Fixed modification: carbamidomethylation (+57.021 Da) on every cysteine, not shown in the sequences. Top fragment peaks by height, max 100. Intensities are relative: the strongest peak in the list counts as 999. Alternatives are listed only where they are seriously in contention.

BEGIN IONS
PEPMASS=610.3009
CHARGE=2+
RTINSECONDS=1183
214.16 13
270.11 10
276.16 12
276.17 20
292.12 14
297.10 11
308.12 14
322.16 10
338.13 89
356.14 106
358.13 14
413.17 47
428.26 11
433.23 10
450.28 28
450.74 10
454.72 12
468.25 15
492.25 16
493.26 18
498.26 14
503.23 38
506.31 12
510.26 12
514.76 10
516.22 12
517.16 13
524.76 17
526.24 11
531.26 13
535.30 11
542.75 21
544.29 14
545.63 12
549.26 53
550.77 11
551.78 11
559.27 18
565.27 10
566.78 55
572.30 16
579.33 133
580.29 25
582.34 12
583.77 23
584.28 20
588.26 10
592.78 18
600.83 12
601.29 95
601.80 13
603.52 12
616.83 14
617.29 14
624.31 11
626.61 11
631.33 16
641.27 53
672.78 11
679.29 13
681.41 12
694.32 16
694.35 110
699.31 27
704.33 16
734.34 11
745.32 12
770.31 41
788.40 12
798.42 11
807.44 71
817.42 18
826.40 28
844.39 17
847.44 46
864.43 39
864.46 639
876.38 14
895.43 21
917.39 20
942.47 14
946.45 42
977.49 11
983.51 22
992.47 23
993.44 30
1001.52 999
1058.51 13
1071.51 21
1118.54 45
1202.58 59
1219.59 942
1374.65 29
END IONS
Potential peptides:
#1 SMHGLDEFKR (very high, 99%)
Mods: none | Formula: C52H82N16O16S | Calculated monoisotopic mass: 1218.5815 Da | Explained intensity: 73% | Backbone bonds with an ion: 8 of 9 | Measured neutral mass: 1218.587 Da
Marked peaks:
* 450.28 = y3
* 579.33 = y4
* 694.35 = y5
* 807.44 = y6
* 864.46 = y7
* 1001.52 = y8
* 566.78 = y9^2+
* 356.14 = b3
* 413.17 = b4
* 526.24 = b5
* 641.27 = b6
* 770.31 = b7
* 917.39 = b8
* 983.51 = y8-H2O
* 492.25 = y8-H2O^2+
* 338.13 = b3-H2O
* 601.29 = precursor-H2O^2+
* 1219.59 = precursor
* 276.17 = internal FK

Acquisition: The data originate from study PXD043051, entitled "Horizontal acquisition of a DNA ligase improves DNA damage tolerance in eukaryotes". Sample origin: Adineta vaga. Sample details: material: whole animal soluble protein extract. The digesting enzyme was trypsin. Instrument of acquisition: timsTOF Pro.